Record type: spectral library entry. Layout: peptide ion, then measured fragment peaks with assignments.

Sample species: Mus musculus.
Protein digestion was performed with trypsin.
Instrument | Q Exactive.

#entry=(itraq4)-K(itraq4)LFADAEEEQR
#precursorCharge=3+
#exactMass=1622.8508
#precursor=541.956
Product m/z    I(rel)         annotation
--------------------------------------------
102.055        95             imm E
110.071        104
120.081        171            imm F
136.076        78
145.108        232            whole tag
158.092        85             y1-NH3
175.119        373            y1
195.158        280
209.156        293            b1^2
228.182        70
241.082        68             internal EE-H2O
251.701        231
259.093        56             internal EE
265.209        64
265.698        254            b2^2
269.124        54
282.127        67
286.151        137            y2-NH3
291.215        441
303.177        388            y2
324.233        81
324.734        82
325.235        936
338.736        64
339.233        491            b3^2
348.236        118
360.754        83
374.751        216            b4^2
402.246        63
404.300        85
417.306        86             b1
431.263        72
431.764        113
432.220        152            y3
432.265        999            b5^2
443.275        70
467.784        149            b6^2
477.258        57
482.309        110
509.313        155
513.316        112
530.391        80             b2
532.305        155            b7^2
560.296        74
561.262        316            y4
596.826        55             b8^2
606.394        57
672.296        72             y5-H2O
677.461        83             b3
690.305        262            y5
694.352        87
719.422        63
740.383        58
761.343        558            y6
825.393        88
863.523        166            b5
873.518        63
876.370        357            y7
937.520        154
938.545        165
939.435        320
947.406        351            y8
1094.475       123            y9
1207.562       54             y10
//
Match probability: 99%

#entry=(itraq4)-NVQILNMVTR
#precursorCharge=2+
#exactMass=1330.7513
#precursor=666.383
Product m/z    I(rel)         annotation
--------------------------------------------
110.071        85
120.081        90
136.076        88
145.108        306            whole tag
145.114        67
158.092        67             y1-NH3
175.119        417            y1
228.134        115            internal VQ
229.101        40
231.156        84             a1
232.140        39
246.090        39             internal NM
258.193        50
259.152        480            b1
276.166        68             y2
291.215        150
327.166        36
330.225        105            a2
341.218        72             internal VQI
342.176        61
348.237        73
358.222        214            b2
359.174        54             internal LNM
371.156        36
375.247        39
420.256        40
455.261        60
458.284        71             a3
476.300        38
477.303        45
486.279        416            b3
506.274        65             y4
534.315        60
538.262        73
549.290        36
599.364        202            b4
603.290        65             y5-NH3
620.317        177            y5
628.341        44
657.867        45             precursor-NH3^2
712.445        72             b5
733.402        413            y6
756.521        67
773.432        39
784.516        52
826.491        120            b6
846.486        375            y7
855.411        37
872.502        39
926.446        67
956.532        48             y8-H2O
957.525        156            b7
958.516        49
974.545        422            y8
1072.511       63
1073.509       122
1073.614       368            y9
1083.597       42
1087.647       45
1170.631       126
1186.596       141
1187.656       999
1198.626       65
1199.626       82
//
Match probability: 99%

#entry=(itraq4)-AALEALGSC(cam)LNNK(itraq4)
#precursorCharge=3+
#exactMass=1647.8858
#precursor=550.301
Product m/z    I(rel)         annotation
--------------------------------------------
110.071        45
120.081        70
133.043        145            imm C(cam)
136.076        45
144.077        25
145.061        21             internal GS
145.108        103            whole tag
163.120        46
171.121        28
175.119        73
196.072        34
216.146        41             b1
228.182        66
246.127        82             internal C(cam)L-CO
248.070        35             internal SC(cam)
259.086        27
274.122        22             internal C(cam)L
287.081        54
287.183        135            b2
291.215        239            y1
300.677        38
348.236        22
357.220        33
372.273        83             a3
385.730        28
386.253        36
387.249        21             y2-H2O
388.231        61             y2-NH3
400.268        235            b3
405.258        241            y2
428.754        31
465.258        24
484.264        20
485.247        35
501.319        37             a4
502.275        173            y3-NH3
517.297        24
519.301        463            y3
527.308        25
528.308        26
529.310        568            b4
530.270        41
531.250        21
572.353        36             a5
581.304        28
582.338        56             b5-H2O
598.343        51
600.348        999            b5
615.359        62             y4-NH3
632.385        223            y4
685.438        25             a6
713.432        178            b6
741.391        22
770.454        105            b7
775.390        36             y5-NH3
792.417        82             y5
809.420        28
839.476        70             b8-H2O
857.487        28             b8
879.447        39             y6
908.497        28
919.445        43             y7-NH3
936.470        90             y7
956.483        67
//
Match probability: 99%

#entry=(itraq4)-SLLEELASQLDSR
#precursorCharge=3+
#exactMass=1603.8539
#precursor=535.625
Product m/z    I(rel)         annotation
--------------------------------------------
101.071        34             imm Q
102.055        110            imm E
110.071        36
120.081        131
136.076        223
145.108        106            whole tag
147.065        42
149.045        191
158.092        54             y1-NH3
159.091        27
167.055        29
175.119        121            y1
197.128        56
215.085        62
216.098        84             internal SQ
217.137        91
221.084        71
223.063        56
228.182        48
232.140        74             b1
241.081        29             internal EE-H2O
243.079        31
245.124        30             y2-NH3
259.092        31             internal EE
262.151        710            y2
281.051        653
291.215        999
299.061        481
317.230        33             a2
326.964        56
341.018        80
344.976        106
345.225        249            b2
359.028        88
377.177        154            y3
404.299        268
414.282        32
415.036        352
430.314        110            a3
447.304        36
458.309        307            b3
482.249        28
490.261        205            y4
500.302        38
503.106        53
517.330        35
559.358        29             a4
587.352        403            b4
595.332        36
601.291        77             y5-NH3
618.320        138            y5
672.385        34
687.343        31             y6-H2O
688.399        57             a5
698.384        37             b5-H2O
705.352        484            y6
714.391        35
716.394        889            b5
758.379        61             y7-H2O
776.389        310            y7
811.465        31             b6-H2O
829.480        164            b6
889.474        40             y8
900.514        29             b7
//
Match probability: 99%

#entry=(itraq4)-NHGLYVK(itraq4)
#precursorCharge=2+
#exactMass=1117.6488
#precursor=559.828
Product m/z    I(rel)         annotation
--------------------------------------------
110.071        206            imm H
136.076        141            imm Y
145.108        322            whole tag
162.134        58
163.118        115
175.119        171
195.088        81             internal HG
228.182        65
231.157        86             a1
246.193        34
252.109        75
255.145        58
259.152        306            b1
260.136        42
272.171        772
290.161        34
290.211        34
291.215        999            y1
301.198        36
308.171        65             internal HGL
309.130        57
334.176        80             internal GLY
348.236        143
368.216        93             a2
379.185        49             b2-NH3
388.266        67
390.283        491            y2
396.211        88             b2
404.298        73
422.215        87
430.758        95             y6^2
436.207        74             b3-NH3
453.232        114            b3
461.320        81
461.748        102
471.234        86             internal HGLY
491.262        37
499.272        50
499.774        69
538.322        74             a4
542.308        100
549.290        60             b4-NH3
550.832        39
551.318        151            precursor-NH3^2
553.346        510            y3
566.316        172            b4
568.247        34
570.303        53
585.278        80
605.354        42
666.430        200            y4
684.350        70
701.389        52             a5
712.350        38             b5-NH3
714.400        67
723.452        585            y5
729.378        111            b5
828.445        36             b6
847.457        61
860.511        285            y6
940.506        40
957.529        107
973.602        49
974.555        354
//
Match probability: 99%

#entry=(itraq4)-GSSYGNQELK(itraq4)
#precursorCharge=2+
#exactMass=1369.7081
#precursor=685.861
Product m/z    I(rel)         annotation
--------------------------------------------
136.076        78             imm Y
145.108        166            whole tag
172.072        33             internal GN
174.135        192            a1
202.130        248            b1
223.108        34
228.182        73
243.109        47             internal NQ
246.193        49
258.109        49             internal QE
261.168        144            a2
283.104        34
289.163        192            b2
291.215        999            y1
300.130        40             internal GNQ
301.199        43
330.189        32
340.174        48
346.184        74
348.200        233            a3
358.184        307            b3-H2O
359.208        38
372.151        32             internal NQE
376.195        359            b3
404.299        722            y2
412.146        34
429.173        34             internal GNQE
493.254        77
509.248        34
511.264        310            a4
515.332        147            y3-H2O
521.248        189            b4-H2O
533.342        214            y3
539.259        178            b4
578.269        36             b5-H2O
596.280        211            b5
613.306        38
643.391        53             y4-H2O
644.374        144            y4-NH3
661.401        101            y4
665.302        45
676.856        72             precursor-H2O^2
677.350        119            precursor-NH3^2
682.329        59             a6
710.323        331            b6
727.350        117
758.417        39             y5-NH3
775.444        97             y5
810.387        64             a7
815.439        56             y6-NH3
821.356        45             b7-NH3
832.465        323            y6
838.382        230            b7
939.429        48             a8
950.400        65             b8-NH3
967.424        215            b8
995.528        123            y7
1080.507       51             b9
1082.564       87             y8
1098.521       32
1169.593       83             y9
1208.602       66
1209.591       97
1226.614       368
//
Match probability: 99%